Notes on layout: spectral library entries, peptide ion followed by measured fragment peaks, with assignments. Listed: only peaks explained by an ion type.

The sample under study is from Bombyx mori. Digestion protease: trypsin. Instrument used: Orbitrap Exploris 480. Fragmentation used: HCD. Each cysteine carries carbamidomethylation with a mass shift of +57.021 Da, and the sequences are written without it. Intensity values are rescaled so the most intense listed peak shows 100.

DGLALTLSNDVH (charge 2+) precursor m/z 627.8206
156.077 71 y1
255.145 26 y2
258.144 20 a3
286.140 100 b3
357.178 46 b4
571.249 34 y5
684.332 22 y6
785.381 50 y7
898.461 29 y8
969.504 21 y9
Confidence in the match: 99%

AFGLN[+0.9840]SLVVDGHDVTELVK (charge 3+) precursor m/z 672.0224
191.118 100 a2
219.113 43 b2
246.182 10 y2
276.134 51 b3
298.140 16 internal-LN[+0.9840]S-H2O
316.151 13 internal-LN[+0.9840]S
415.224 10 internal-N[+0.9840]SLV
556.786 9 y10++
606.321 12 y11++
803.467 11 y7
813.426 10 y15++
997.531 14 y9
1112.562 32 y10
1211.627 38 b12
1310.702 11 y12
Confidence in the match: 95%